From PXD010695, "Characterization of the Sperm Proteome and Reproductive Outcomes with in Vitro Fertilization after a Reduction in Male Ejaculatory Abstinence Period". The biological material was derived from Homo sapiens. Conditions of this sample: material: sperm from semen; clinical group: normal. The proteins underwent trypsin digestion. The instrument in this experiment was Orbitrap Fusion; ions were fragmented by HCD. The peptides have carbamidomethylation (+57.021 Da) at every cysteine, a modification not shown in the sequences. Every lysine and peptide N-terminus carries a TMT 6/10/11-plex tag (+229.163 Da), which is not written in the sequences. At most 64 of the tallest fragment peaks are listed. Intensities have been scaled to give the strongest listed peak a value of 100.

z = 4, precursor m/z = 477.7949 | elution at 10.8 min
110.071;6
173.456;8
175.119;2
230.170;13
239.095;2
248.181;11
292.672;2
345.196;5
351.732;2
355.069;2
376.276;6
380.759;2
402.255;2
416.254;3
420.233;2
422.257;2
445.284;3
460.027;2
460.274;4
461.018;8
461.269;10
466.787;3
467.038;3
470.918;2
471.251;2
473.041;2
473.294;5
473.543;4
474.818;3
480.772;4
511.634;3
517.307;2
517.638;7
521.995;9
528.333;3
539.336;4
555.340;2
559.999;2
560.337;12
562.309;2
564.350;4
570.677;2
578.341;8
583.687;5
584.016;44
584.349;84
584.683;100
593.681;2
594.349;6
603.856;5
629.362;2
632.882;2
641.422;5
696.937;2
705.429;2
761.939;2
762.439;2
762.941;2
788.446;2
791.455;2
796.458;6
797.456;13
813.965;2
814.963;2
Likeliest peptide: DKEETNKK (90%)
Modified residues: only the fixed ones
Elemental formula: C72[13C]16H150N16[15N]4O25
Theoretical neutral mass: 1907.1499 Da
Share of listed intensity explained: 14%
Precursor neutral mass: 1907.150 Da
Order taken from the database: T5-K7
Assignments:
110.071;6 "?"
173.456;8 "?"
175.119;2 "?"
230.170;13 "cleaved tag"
239.095;2 "?"
248.181;11 "?"
292.672;2 "?"
345.196;5 "b1"
351.732;2 "b2++"
355.069;2 "?"
376.276;6 "y1"
380.759;2 "?"
402.255;2 "?"
416.254;3 "b3++"
420.233;2 "?"
422.257;2 "?"
445.284;3 "?"
460.027;2 "?"
460.274;4 "?"
461.018;8 "?"
461.269;10 "?"
466.787;3 "?"
467.038;3 "?"
470.918;2 "?"
471.251;2 "?"
473.041;2 "?"
473.294;5 "p-H2O++++"
473.543;4 "p-NH3++++"
474.818;3 "y4++"
480.772;4 "b4++"
511.634;3 "b7+++"
517.307;2 "?"
517.638;7 "?"
521.995;9 "y7+++"
528.333;3 "?"
539.336;4 "y5++"
555.340;2 "?"
559.999;2 "?"
560.337;12 "?"
562.309;2 "?"
564.350;4 "?"
570.677;2 "?"
578.341;8 "?"
583.687;5 "?"
584.016;44 "?"
584.349;84 "?"
584.683;100 "?"
593.681;2 "?"
594.349;6 "?"
603.856;5 "y6++"
629.362;2 "?"
632.882;2 "?"
641.422;5 "?"
696.937;2 "?"
705.429;2 "?"
761.939;2 "?"
762.439;2 "?"
762.941;2 "?"
788.446;2 "?"
791.455;2 "?"
796.458;6 "?"
797.456;13 "?"
813.965;2 "?"
814.963;2 "?"